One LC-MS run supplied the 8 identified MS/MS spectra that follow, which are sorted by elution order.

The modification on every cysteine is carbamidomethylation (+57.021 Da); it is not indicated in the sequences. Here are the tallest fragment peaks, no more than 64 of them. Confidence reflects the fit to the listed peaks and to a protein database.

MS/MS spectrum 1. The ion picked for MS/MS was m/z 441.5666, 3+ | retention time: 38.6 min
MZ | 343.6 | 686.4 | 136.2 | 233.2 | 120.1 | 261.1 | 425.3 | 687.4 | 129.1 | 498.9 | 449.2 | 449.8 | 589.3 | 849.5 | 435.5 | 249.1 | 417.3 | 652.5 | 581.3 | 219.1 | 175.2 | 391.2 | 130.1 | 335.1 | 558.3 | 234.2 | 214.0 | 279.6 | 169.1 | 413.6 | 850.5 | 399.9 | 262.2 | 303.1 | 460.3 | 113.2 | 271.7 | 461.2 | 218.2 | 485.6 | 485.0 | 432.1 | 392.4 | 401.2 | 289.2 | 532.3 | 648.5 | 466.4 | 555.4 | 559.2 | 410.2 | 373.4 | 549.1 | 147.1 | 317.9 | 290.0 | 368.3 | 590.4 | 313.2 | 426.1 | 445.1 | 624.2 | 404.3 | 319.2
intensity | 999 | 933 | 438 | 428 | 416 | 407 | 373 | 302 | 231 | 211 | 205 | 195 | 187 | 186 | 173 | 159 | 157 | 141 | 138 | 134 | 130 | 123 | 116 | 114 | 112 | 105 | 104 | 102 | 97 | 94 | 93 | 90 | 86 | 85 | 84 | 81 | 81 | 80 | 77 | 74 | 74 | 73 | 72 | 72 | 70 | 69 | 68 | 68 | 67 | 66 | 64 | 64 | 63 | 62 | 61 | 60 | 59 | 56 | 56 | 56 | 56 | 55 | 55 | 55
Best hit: GGVFLYPGDNRK, probability 0.99
Modified residues: none
Explained intensity: 48%
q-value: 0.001
Protein match: Fructose-1,6-bisphosphatase class 1 (fbp, A9W1C8)
Protein positions: 253-264
Precursor neutral mass: 1321.678 Da
Fragment assignments: y6 2+ at 343.6, y6 at 686.4, Imm-Y at 136.2, Imm-F at 120.1, y7 2+ at 425.3, y6 isotope at 687.4, y1-H2O at 129.1, y5 or b11 2+ at 589.3, y7 at 849.5, y3 at 417.3, b3 at 214.0, y7 isotope at 850.5, y2 at 303.1, y4 at 532.3, y9 2+ at 555.4, y1 at 147.1, b6 2+ at 319.2

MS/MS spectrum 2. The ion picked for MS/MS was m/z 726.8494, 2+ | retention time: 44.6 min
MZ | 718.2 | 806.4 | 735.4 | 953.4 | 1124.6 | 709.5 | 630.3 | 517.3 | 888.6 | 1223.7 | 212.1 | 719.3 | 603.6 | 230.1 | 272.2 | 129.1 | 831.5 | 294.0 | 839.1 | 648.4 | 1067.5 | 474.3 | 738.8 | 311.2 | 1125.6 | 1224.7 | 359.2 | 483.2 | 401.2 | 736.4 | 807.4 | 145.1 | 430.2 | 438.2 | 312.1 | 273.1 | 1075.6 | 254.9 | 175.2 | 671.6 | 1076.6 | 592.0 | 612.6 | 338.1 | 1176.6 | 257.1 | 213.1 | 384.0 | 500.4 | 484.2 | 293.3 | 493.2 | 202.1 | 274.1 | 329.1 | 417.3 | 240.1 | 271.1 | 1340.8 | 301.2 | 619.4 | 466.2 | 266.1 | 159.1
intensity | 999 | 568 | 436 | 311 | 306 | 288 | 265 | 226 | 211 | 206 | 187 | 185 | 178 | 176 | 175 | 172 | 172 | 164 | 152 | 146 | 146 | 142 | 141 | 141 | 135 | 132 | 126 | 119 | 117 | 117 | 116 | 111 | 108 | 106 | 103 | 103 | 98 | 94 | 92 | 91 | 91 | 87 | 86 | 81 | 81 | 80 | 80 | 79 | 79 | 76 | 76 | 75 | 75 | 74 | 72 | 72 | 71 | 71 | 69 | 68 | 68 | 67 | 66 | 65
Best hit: QTVGNFASMSASPR, probability 0.99
Modified residues: none
Explained intensity: 58%
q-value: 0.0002
Protein match: Tol-Pal system protein TolB (tolB, A0AAX3WHL1)
Protein positions: 249-262
Precursor neutral mass: 1451.684 Da
Fragment assignments: precursor-H2O 2+ at 718.2, y8 at 806.4, y7 at 735.4, y9 at 953.4, y11 at 1124.6, b6-NH3 or y6-H2O at 630.3, y5 at 517.3, y12 at 1223.7, b2-H2O at 212.1, b2 at 230.1, y2 at 272.2, y6 at 648.4, y10 at 1067.5, b3-H2O at 311.2, y11 isotope at 1125.6, y12 isotope at 1224.7, y3 at 359.2, b5-NH3 at 483.2, y7 isotope at 736.4, y8 isotope at 807.4, y4 at 430.2, y1 at 175.2, y12 2+ at 612.6, a2 at 202.1, b3 at 329.1, a3 at 301.2, a6 at 619.4

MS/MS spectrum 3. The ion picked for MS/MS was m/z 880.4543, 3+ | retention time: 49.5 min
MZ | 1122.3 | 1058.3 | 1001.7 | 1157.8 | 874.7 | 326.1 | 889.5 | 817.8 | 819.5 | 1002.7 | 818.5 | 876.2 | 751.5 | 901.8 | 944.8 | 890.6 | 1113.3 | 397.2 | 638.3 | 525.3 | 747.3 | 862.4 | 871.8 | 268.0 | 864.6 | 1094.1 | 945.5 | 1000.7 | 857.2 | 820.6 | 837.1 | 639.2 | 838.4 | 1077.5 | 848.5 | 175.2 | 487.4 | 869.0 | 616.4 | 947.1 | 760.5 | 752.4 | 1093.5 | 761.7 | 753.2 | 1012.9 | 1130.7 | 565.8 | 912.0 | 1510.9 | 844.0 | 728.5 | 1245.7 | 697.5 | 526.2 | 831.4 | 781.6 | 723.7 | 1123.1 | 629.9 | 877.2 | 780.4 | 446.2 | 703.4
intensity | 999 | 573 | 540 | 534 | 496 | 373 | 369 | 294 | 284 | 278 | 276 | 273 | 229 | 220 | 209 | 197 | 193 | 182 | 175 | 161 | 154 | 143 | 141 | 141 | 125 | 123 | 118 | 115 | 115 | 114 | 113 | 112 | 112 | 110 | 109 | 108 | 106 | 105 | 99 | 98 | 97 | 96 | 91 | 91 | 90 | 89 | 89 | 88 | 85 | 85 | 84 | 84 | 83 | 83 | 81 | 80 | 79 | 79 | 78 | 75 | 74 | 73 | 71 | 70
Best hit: MGHAGAIISGGKGGAEDKIAAMEAAGIR, probability 0.99
Modified residues: none
Explained intensity: 66%
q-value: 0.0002
Protein match: Succinate--CoA ligase [ADP-forming] subunit alpha (sucD, A0AAX3WME1)
Protein positions: 249-276
Precursor neutral mass: 2638.341 Da
Fragment assignments: y24 2+ at 1122.3, y22 2+ at 1058.3, y21 2+ at 1001.7, y25 2+ at 1157.8, precursor-H2O 3+ at 874.7, b3 at 326.1, y9 at 889.5, b18 2+ at 819.5, y8 at 818.5, b19 2+ at 876.2, b8 at 751.5, y19 2+ at 901.8, y9 isotope at 890.6, b4 at 397.2, b7 at 638.3, b6 at 525.3, y7 at 747.3, y27 3+ at 837.1, b9 at 838.4, b23 2+ at 1077.5, y1 at 175.2, y5 at 487.4, y6 at 616.4, b21 2+ at 947.1, b8 isotope at 752.4, y23 2+ at 1093.5, b22 2+ at 1012.9, y11 at 1130.7, y11 2+ at 565.8, y12 at 1245.7, y16 2+ at 780.4

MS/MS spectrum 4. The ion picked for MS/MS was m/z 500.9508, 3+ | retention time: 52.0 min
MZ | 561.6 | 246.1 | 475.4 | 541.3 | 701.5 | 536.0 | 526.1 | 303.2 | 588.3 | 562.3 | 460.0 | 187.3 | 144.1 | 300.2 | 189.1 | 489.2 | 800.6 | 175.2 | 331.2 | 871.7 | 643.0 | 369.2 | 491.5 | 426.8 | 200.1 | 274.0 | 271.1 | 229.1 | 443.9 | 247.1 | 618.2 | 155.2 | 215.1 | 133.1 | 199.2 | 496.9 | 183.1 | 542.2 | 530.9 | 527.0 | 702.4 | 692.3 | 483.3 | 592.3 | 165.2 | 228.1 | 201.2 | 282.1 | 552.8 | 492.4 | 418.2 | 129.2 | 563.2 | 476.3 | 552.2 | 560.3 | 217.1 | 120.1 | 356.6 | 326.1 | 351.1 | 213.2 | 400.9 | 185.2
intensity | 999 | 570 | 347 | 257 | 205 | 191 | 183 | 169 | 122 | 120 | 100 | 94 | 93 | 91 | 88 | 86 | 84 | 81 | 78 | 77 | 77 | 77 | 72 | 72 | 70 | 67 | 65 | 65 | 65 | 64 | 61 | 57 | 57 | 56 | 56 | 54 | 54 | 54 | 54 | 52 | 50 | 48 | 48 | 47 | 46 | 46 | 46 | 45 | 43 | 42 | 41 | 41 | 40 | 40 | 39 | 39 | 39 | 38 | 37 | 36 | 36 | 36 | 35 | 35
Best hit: DTTLAQAVIVADKR, probability 0.99
Modified residues: none
Explained intensity: 22%
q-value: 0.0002
Protein match: Phosphate-specific transport system accessory protein PhoU (phoU, A0A1S1P8I1)
Protein positions: 42-55
Precursor neutral mass: 1499.831 Da
Fragment assignments: y6 or b7 at 701.5, y10 2+ at 536.0, y2 at 303.2, y5 at 588.3, b3-H2O at 300.2, a2 at 189.1, y4 at 489.2, y7 or b8 at 800.6, y1 at 175.2, y8 at 871.7, y12 2+ at 643.0, y3 at 418.2, b2 at 217.1

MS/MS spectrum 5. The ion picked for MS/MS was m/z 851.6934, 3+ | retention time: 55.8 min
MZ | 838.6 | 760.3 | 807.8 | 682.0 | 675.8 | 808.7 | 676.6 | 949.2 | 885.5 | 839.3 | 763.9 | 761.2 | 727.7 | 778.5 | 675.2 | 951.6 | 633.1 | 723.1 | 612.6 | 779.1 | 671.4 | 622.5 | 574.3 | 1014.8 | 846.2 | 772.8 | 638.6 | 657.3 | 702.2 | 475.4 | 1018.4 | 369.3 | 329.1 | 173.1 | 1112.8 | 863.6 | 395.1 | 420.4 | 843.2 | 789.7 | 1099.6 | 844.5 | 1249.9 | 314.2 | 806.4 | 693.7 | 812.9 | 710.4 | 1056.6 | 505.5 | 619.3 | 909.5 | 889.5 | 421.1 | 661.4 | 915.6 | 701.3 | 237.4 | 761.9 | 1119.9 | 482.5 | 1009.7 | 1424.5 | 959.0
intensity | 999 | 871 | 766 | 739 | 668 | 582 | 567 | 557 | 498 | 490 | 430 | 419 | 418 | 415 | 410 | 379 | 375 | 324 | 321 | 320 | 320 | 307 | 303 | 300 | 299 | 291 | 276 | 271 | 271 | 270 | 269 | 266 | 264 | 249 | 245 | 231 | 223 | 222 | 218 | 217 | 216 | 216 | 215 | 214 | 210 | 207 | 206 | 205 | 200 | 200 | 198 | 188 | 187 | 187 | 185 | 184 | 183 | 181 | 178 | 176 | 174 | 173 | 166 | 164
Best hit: LGACPHDCPDTCSMIYTVENGR, probability 0.90
Modified residues: only the fixed ones
Explained intensity: 14%
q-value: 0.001
Precursor neutral mass: 2552.058 Da
Fragment assignments: y7 at 838.6, b13-H2O 2+ at 727.7, y6 at 675.2, y8 at 951.6, y5 at 574.3, y4 at 475.4

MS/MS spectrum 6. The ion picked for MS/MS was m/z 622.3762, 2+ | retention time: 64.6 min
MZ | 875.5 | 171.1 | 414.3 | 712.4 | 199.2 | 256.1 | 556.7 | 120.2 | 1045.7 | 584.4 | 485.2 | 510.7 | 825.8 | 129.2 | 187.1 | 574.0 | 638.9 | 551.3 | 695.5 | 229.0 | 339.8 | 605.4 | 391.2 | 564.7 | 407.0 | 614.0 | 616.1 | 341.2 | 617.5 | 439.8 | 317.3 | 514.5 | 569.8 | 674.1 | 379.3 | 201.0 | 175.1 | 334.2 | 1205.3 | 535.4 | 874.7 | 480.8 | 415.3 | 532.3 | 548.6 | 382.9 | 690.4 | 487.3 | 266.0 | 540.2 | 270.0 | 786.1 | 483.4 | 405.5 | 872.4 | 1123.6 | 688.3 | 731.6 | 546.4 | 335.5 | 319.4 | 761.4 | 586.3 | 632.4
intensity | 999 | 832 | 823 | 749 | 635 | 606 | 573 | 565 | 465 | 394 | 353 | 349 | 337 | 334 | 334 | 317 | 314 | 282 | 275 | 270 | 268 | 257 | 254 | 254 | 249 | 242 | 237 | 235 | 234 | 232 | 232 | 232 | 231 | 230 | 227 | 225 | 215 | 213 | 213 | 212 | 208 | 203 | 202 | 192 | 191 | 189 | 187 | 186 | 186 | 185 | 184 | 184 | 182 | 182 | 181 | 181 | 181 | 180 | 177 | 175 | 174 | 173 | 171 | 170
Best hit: VVGLYGVAAPGLK, probability 0.99
Modified residues: none
Explained intensity: 34%
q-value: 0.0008
Precursor neutral mass: 1242.738 Da
Fragment assignments: y9 at 875.5, a2 at 171.1, y4 at 414.3, y8 at 712.4, b2 at 199.2, b3 at 256.1, y11 at 1045.7, y5 at 485.2, y1-H2O at 129.2, y3 at 317.3, y4 isotope at 415.3, b5 at 532.3

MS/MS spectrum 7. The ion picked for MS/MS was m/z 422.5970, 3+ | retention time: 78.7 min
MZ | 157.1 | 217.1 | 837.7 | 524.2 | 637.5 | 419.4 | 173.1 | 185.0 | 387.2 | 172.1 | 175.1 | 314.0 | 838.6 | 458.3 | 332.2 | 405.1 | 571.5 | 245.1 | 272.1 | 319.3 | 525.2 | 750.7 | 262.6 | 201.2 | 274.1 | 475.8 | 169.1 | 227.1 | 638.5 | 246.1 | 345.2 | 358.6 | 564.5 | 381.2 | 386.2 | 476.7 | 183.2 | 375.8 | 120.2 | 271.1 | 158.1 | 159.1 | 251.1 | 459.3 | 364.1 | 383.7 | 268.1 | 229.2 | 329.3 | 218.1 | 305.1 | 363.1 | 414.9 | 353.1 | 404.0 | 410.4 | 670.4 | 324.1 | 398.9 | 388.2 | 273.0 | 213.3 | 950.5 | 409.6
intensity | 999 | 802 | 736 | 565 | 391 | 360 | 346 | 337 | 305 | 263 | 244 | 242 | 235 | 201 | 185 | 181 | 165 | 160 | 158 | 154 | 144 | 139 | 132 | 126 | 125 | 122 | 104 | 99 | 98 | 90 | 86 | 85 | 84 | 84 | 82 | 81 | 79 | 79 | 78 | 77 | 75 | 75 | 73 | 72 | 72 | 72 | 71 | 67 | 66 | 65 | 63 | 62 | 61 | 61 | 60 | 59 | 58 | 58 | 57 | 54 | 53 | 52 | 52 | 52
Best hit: ALMISLLHLVR, probability 0.99
Modified residues: none
Explained intensity: 49%
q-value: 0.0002
Precursor neutral mass: 1264.769 Da
Fragment assignments: a2 or y1-H2O at 157.1, y7 at 837.7, y4 at 524.2, y5 at 637.5, y7 2+ at 419.4, b2 at 185.0, y3 at 387.2, y1 at 175.1, y7 isotope at 838.6, y5 2+ at 319.3, y4 isotope at 525.2, y4 2+ at 262.6, y2 at 274.1, y8 2+ at 475.8, y5 isotope at 638.5, y6 2+ at 375.8, y3 isotope at 388.2, y8 at 950.5

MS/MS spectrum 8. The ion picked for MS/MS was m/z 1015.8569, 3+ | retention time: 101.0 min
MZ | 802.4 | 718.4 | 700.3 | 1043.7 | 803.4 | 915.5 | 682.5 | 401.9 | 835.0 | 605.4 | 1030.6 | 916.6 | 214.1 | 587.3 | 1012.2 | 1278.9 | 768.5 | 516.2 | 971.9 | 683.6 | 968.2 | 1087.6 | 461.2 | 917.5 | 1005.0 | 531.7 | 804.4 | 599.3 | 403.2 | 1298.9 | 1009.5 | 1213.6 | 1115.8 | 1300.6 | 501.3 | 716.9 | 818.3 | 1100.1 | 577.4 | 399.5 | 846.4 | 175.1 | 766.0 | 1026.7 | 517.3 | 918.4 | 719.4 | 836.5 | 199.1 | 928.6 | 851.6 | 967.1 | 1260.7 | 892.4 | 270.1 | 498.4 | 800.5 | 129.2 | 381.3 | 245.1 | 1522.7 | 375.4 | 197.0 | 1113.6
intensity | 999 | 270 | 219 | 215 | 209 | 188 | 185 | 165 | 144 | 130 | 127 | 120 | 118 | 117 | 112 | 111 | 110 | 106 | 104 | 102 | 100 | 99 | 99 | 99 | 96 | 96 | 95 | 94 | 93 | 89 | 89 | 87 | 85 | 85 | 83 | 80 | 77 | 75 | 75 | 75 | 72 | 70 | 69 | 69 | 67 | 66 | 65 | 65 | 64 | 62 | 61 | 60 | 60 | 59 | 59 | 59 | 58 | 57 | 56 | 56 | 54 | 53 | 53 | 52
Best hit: TTPTGFIPDQDQGYLIGVVQLPAGSSLDR, probability 0.90
Modified residues: none
Explained intensity: 46%
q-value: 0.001
Precursor neutral mass: 3044.549 Da
Fragment assignments: y8 at 802.4, b7 at 718.4, b7-H2O at 700.3, y10 at 1043.7, y8 isotope at 803.4, y9 at 915.5, y8 2+ at 401.9, b6 at 605.4, a10 at 1030.6, y9 isotope at 916.6, b6-H2O or b11 2+ at 587.3, b25 2+ at 1278.9, y3 at 403.2, y13 at 1298.9, y5 at 577.4, b7 isotope at 719.4, b21-H2O 2+ at 1113.6

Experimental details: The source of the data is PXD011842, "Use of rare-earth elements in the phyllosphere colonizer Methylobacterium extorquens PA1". The biological source of the sample is Methylorubrum extorquens PA1. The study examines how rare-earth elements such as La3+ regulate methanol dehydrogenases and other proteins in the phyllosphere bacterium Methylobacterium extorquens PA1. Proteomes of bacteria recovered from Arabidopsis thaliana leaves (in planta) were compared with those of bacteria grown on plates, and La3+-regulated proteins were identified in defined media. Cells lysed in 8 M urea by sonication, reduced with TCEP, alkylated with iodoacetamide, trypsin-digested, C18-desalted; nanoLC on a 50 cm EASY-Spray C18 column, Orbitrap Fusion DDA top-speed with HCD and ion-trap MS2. Sample details: strain: PA1; material: bacterial cells. The peptides result from digestion with trypsin. For these measurements the instrument was Orbitrap Fusion and fragmentation was done by HCD. MS2 resolution: low (0.5 m/z tolerance).